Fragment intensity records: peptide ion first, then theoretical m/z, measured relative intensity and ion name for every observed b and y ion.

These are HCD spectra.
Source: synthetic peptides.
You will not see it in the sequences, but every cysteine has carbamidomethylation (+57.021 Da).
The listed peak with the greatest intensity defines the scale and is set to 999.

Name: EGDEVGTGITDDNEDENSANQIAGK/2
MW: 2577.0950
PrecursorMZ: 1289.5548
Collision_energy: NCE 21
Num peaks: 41
147.113 49 y1
204.134 552 y2
275.171 999 y3
302.098 26 b3
388.255 369 y4
431.141 109 b4
516.314 217 y5
530.209 436 b5
587.231 92 b6
630.357 349 y6
688.278 237 b7
701.394 186 y7
745.300 89 b8
788.426 267 y8
858.384 439 b9
902.469 228 y9
945.919 18 y18 2+
959.432 145 b10
996.443 87 y19 2+
1024.954 764 y20 2+
1031.512 171 y10
1074.488 436 y21 2+
1139.009 173 y22 2+
1146.539 214 y11
1189.485 129 b12
1196.523 51 y23 2+
1225.033 16 y24 2+
1275.581 117 y12
1303.528 44 b13
1389.624 159 y13
1432.571 86 b14
1504.651 153 y14
1547.598 70 b15
1619.678 185 y15
1676.641 65 b16
1720.726 442 y16
1833.810 42 y17
1877.716 22 b18
1890.831 168 y18
1948.753 29 b19
1991.879 55 y19

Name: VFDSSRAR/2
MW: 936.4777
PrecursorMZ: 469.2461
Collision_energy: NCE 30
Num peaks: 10
175.119 667 y1
246.156 87 y2
247.144 103 b2
288.664 999 y5 2+
346.178 115 y6 2+
419.712 369 y7 2+
576.321 96 y5
691.348 259 y6
692.336 157 b6
838.417 108 y7

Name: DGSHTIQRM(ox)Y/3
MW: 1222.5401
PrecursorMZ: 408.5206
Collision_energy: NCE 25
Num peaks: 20
173.056 153 b2
182.081 268 y1
249.601 28 b5 2+
306.143 39 b6 2+
307.142 50 y4 2+
329.117 53 y2
363.684 24 y5 2+
370.172 76 b7 2+
397.147 28 b4
448.223 92 b8 2+
482.737 249 y7 2+
485.218 508 y3
498.194 170 b5
521.740 145 b9 2+
526.253 454 y8 2+
554.764 849 y9 2+
611.278 70 b6
613.276 999 y4
726.360 133 y5
827.408 177 y6

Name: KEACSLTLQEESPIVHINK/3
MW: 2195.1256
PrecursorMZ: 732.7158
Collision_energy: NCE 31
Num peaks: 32
147.113 158 y1
256.153 48 y4 2+
258.145 78 b2
261.156 328 y2
288.626 31 b5 2+
305.687 37 y5 2+
329.182 76 b3
374.240 227 y3
395.692 200 b7 2+
410.756 472 y7 2+
452.234 61 b8 2+
454.272 184 y8 2+
489.213 103 b4
511.299 683 y4
516.263 81 b9 2+
576.245 119 b5
580.784 194 b10 2+
610.367 418 y5
689.329 381 b6
723.451 104 y6
790.376 695 b7
820.504 999 y7
903.460 647 b8
907.536 541 y8
911.954 77 b16 2+
1031.519 214 b9
1036.579 317 y9
1160.562 127 b10
1165.621 380 y10
1289.604 84 b11
1293.680 93 y11
1376.636 58 b12

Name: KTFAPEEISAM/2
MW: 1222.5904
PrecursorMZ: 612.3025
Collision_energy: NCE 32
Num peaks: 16
150.058 999 y1
221.095 446 y2
230.150 57 b2
308.127 111 y3
377.218 50 b3
402.200 180 b7 2+
421.212 26 y4
448.255 350 b4
502.258 79 b9 2+
545.308 30 b5
674.351 229 b6
776.349 97 y7
803.393 699 b7
916.477 331 b8
1003.509 271 b9
1074.547 186 b10

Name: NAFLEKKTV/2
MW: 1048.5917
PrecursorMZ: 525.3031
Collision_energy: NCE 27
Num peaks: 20
118.086 74 y1
186.087 832 b2
219.134 446 y2
333.156 886 b3
347.229 191 y3
359.229 43 y6 2+
416.240 50 b7 2+
432.763 999 y7 2+
446.240 132 b4
466.764 524 b8 2+
468.282 580 y8 2+
475.324 325 y4
575.282 119 b5
604.366 456 y5
703.377 29 b6
717.451 794 y6
831.472 357 b7
864.519 831 y7
932.520 32 b8
935.556 50 y8

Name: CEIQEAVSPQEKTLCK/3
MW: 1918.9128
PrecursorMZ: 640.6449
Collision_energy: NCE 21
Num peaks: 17
290.081 427 b2
403.165 244 b3
502.266 209 y8 2+
531.223 69 b4
545.782 260 y9 2+
595.316 131 y10 2+
630.834 423 y11 2+
660.266 40 b5
695.356 384 y12 2+
731.303 85 b6
759.385 729 y13 2+
807.396 22 b14 2+
815.927 999 y14 2+
830.371 34 b7
880.448 38 y15 2+
917.403 34 b8
1003.524 36 y8

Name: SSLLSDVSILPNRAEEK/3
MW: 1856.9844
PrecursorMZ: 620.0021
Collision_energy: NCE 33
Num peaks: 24
147.113 265 y1
175.071 244 b2
203.103 21 y3 2+
276.155 140 y2
288.155 370 b3
401.239 84 b4
405.198 25 y3
422.220 88 y7 2+
476.235 30 y4
478.762 94 y8 2+
535.304 66 y9 2+
578.820 250 y10 2+
603.298 65 b6
628.354 290 y11 2+
632.336 36 y5
685.867 219 y12 2+
729.383 999 y13 2+
746.379 59 y6
785.925 539 y14 2+
842.467 179 y15 2+
843.432 762 y7
956.516 314 y8
1069.600 112 y9
1156.632 188 y10

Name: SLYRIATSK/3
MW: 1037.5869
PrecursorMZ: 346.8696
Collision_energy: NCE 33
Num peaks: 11
147.113 999 y1
201.123 191 b2
234.145 824 y2
260.648 23 b4 2+
335.193 161 y3
338.211 33 y6 2+
419.743 811 y7 2+
519.314 93 y5
520.288 127 b4
805.457 44 b7
838.478 47 y7

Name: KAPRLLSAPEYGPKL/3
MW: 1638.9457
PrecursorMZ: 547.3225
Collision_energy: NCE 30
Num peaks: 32
132.102 42 y1
200.139 62 b2
260.197 34 y2
283.692 12 b5 2+
289.171 8 y5 2+
340.234 43 b6 2+
357.250 92 y3
383.750 34 b7 2+
402.219 381 y7 2+
414.271 98 y4
419.269 128 b8 2+
437.737 28 y8 2+
467.795 32 b9 2+
481.253 5 y9 2+
532.317 149 b10 2+
577.334 176 y5
613.848 31 b11 2+
642.359 152 b12 2+
679.461 21 b6
690.885 35 b13 2+
706.377 55 y6
720.914 999 y13 2+
754.933 12 b14 2+
756.433 549 y14 2+
766.493 19 b7
803.430 248 y7
837.531 133 b8
874.467 28 y8
961.499 46 y9
1063.626 15 b10
1187.667 7 y11
1283.711 8 b12

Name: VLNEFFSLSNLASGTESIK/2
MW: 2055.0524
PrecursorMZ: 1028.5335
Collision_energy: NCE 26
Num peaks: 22
147.113 97 y1
213.160 58 b2
260.197 59 y2
327.203 74 b3
347.229 86 y3
456.245 283 b4
476.271 55 y4
603.314 253 b5
634.341 103 y6
721.373 441 y7
750.382 81 b6
792.410 474 y8
905.494 91 y9
922.457 80 y17 2+
1019.537 999 y10
1106.569 928 y11
1219.653 292 y12
1264.657 77 b11
1306.685 676 y13
1422.726 98 b13
1453.753 456 y14
1600.822 93 y15

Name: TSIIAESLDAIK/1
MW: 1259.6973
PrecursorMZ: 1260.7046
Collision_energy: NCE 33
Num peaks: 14
147.113 224 y1
302.171 908 b3
331.234 379 y3
415.255 495 b4
446.261 663 y4
486.292 488 b5
559.345 392 y5
615.335 296 b6
646.377 999 y6
702.367 379 b7
775.420 365 y7
846.457 560 y8
930.478 450 b9
1001.515 361 b10

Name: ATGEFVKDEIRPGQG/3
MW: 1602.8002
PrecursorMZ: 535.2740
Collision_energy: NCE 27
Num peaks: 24
173.092 200 b2
204.098 6 y2
230.114 5 b3
261.119 8 y3
358.172 57 y4
359.156 14 b4
500.265 89 y9 2+
514.273 56 y5
549.799 51 y10 2+
605.293 5 b6
623.333 150 y11 2+
623.825 128 b11 2+
627.357 52 y6
687.854 68 y12 2+
700.862 10 b13 2+
716.365 999 y13 2+
756.400 35 y7
764.891 25 b14 2+
766.889 272 y14 2+
871.427 84 y8
977.457 10 b9
999.522 59 y9
1098.590 9 y10
1245.659 4 y11